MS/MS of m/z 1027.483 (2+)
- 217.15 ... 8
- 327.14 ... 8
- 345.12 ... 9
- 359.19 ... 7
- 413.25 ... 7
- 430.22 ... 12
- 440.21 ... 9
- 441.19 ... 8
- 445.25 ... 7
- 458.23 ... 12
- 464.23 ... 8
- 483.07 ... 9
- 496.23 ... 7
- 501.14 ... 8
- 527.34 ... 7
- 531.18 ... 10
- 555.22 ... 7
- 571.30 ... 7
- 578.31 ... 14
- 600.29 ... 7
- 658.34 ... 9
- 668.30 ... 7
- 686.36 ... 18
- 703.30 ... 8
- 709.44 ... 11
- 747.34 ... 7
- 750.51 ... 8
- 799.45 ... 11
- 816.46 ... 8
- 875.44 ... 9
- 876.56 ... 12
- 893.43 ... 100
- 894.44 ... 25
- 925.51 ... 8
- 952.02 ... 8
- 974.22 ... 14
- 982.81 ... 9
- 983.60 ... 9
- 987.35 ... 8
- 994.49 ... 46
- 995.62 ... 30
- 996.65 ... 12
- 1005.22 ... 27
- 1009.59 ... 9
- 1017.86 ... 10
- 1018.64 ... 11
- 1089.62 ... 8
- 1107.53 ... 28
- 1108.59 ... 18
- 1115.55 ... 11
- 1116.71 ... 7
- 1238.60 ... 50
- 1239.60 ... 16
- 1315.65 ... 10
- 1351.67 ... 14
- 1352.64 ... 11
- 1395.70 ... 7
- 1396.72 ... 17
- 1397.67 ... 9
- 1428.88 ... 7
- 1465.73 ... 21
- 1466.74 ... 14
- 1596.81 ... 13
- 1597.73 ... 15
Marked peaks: {"y4": 464.23, "y5": 578.31, "y6": 709.44, "y8": 893.43, "y9": 994.49, "y10": 1107.53, "y11": 1238.60, "y12": 1351.67, "y13": 1465.73, "y14": 1596.81, "b2": 217.15, "b4": 345.12, "b5": 458.23, "b7": 703.30, "b8": 816.46, "y8-H2O": 875.44, "y10-H2O": 1089.62, "b4-H2O": 327.14, "b5-H2O": 440.21, "b6-H2O": 571.30, "b7-NH3": 686.36, "a5": 430.22, "precursor-H2O(2+)": 1018.64, "y8+i": 894.44, "y9+i": 995.62, "y10+i": 1108.59, "y11+i": 1239.60, "y12+i": 1352.64, "y13+i": 1466.74, "y14+i": 1597.73}
Candidates, best first:
1. SEAGLMNLMLTPSMNTSEK: almost certain, 99%
Modifications: none
Elemental formula: C84H144N22O31S3
Theoretical neutral mass: 2052.9530 Da
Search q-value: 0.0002

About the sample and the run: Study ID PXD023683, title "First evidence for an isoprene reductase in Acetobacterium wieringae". Digestion protease: trypsin. These are HCD spectra acquired on Orbitrap Fusion Lumos. Expect fragment mass errors of up to 0.5 m/z.